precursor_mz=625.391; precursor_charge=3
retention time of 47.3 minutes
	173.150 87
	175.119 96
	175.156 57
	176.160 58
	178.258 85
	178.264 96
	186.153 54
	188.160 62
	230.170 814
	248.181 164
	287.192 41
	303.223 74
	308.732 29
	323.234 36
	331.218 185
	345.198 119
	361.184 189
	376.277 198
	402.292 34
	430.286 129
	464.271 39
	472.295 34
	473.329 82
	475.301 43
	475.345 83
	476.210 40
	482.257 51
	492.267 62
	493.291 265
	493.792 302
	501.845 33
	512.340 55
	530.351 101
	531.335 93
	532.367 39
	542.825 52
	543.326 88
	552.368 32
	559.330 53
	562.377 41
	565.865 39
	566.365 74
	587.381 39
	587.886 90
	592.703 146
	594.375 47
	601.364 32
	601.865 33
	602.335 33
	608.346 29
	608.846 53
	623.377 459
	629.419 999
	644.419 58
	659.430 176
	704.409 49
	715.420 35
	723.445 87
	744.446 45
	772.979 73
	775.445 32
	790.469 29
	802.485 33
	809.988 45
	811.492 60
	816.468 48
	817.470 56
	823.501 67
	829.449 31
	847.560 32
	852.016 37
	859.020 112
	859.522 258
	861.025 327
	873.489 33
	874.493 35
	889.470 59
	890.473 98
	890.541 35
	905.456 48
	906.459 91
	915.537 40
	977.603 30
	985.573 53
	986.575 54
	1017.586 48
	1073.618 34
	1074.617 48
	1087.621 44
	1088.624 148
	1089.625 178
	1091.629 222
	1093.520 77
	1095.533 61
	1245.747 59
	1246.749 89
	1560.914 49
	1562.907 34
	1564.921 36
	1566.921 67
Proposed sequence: [TMT6plex]-TVTLK[TMT6plex]EDPGK[TMT6plex]V
Assignment confidence: 99%
Theoretical neutral mass: 1873.1493 Da
Intensity explained: 35%
Backbone bonds with an ion: 9 of 10
Precursor neutral mass: 1873.151 Da
Stretches of unproven order: K10-V11
Explained peaks: intact tag (230.170) | a1 (303.223) | b1 (331.218) | a2 (402.292) | b2 (430.286) | y2 (475.345) | internal PGK[TMT6plex] (512.340) | b3 (531.335) | y3 (532.367) | b6++ (565.865) | internal K[TMT6plex]ED (602.335) | b7++ (623.377) | y4 (629.419) | b4 (644.419) | internal LK[TMT6plex]ED (715.420) | y5 (744.446) | y6 (873.489) | y6 isotope (874.493) | b7 (1245.747) | b7 isotope (1246.749)
Probably mixed in: [TMT6plex]-GK[TMT6plex]PEDVMPSVK[TMT6plex], charge 3, m/z 625.37; its peaks: y1 (376.277) | y3 (562.377) | y4 (659.430) | y5 (790.469) | b5 (985.573)

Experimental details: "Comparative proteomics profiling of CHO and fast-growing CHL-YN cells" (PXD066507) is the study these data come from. The sample originates from Cricetulus griseus. Recorded for this sample: tmt channels: CHO-K1-IgG cells, CHL-YN-IgG cells, lung tissue (triplicates); fraction: 12. The protein sample was treated with trypsin for digestion. The peptide ions were fragmented by HCD; the mass spectrometer was Orbitrap Fusion Lumos.